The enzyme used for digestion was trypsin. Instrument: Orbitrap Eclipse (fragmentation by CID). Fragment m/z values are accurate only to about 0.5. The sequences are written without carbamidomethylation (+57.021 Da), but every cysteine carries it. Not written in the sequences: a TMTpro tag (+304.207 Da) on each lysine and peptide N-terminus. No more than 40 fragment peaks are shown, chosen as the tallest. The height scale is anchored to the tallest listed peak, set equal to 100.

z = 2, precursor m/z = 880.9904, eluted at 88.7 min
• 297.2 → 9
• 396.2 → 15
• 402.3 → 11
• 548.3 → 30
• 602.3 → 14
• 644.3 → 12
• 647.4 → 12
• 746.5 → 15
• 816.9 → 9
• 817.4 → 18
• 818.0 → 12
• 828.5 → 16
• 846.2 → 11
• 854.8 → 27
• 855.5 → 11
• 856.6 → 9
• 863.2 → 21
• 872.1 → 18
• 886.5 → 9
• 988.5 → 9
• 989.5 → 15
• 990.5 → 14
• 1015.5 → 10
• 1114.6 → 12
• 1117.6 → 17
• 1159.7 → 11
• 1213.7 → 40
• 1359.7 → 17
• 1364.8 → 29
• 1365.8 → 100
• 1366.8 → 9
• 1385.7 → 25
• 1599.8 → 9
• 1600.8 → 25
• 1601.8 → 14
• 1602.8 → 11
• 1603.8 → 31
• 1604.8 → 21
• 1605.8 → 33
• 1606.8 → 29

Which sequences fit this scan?
AGDVVELEIEGLGR
Probability: 0.99

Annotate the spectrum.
[(402.3, "y4"), (644.3, "y6"), (886.5, "y8"), (1015.5, "y9"), (1114.6, "y10"), (1213.7, "y11"), (1385.7, "y13"), (548.3, "b3"), (647.4, "b4"), (746.5, "b5"), (988.5, "b7"), (1117.6, "b8"), (1359.7, "b10"), (872.1, "precursor-18^2")]

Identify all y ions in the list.
y4, y6, y8, y9, y10, y11 and y13.

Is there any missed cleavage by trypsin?
Count: 0.

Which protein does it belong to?
2-hydroxyhepta-2,4-diene-1,7-dioate isomerase (KY5_3012c, A0A291Q8A1), residues 264 to 277.

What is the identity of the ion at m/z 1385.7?
That peak, m/z 1385.7, is y13: the last 13 residues (GDVVELEIEGLGR), charge 1+.